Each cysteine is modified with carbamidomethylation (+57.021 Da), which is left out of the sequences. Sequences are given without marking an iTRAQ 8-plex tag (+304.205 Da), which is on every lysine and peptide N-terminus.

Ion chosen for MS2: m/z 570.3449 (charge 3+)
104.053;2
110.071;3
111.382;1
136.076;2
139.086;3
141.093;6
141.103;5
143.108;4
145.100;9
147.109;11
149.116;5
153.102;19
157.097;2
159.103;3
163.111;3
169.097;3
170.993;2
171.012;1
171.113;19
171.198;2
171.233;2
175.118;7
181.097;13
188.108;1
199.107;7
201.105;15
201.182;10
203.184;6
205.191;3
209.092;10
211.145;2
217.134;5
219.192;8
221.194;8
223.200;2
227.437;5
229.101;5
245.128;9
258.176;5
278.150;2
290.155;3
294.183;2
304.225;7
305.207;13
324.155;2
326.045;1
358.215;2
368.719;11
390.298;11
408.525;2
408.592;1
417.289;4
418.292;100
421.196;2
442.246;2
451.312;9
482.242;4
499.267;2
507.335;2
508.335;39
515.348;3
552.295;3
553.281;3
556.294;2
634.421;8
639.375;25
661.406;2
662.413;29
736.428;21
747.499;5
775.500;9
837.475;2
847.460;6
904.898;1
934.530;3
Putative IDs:
1) LPFLPTPMGK - very strong
Monoisotopic mass: 1708.0207 Da
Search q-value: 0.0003
Source protein: 2-hydroxyacyl-CoA lyase 1 (HACL1, A0A452EEK8)
Protein positions: 245-254
Precursor neutral mass: 1708.013 Da
Order not shown by the fragments: none
Peak labels: 104.053 is imm M, 171.113 is internal PT-CO, 181.097 is internal PT-H2O, 199.107 is internal PT, 201.105 is internal PM-CO, 211.145 is internal LP, 217.134 is internal PF-CO, 229.101 is internal PM, 245.128 is internal PF, 368.719 is y4++, 390.298 is a1, 418.292 is b1, 451.312 is y1, 508.335 is y2, 515.348 is b2, 634.421 is a3, 639.375 is y3, 662.413 is b3, 736.428 is y4, 747.499 is a4, 775.500 is b4, 837.475 is y5, 934.530 is y6

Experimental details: The sample was prepared from Capra hircus. The sample: strain: Anhui white goat; material: ovary; itraq mix: prepubertal and pubertal ovaries. Protein cleavage by trypsin. Run on Q Exactive HF.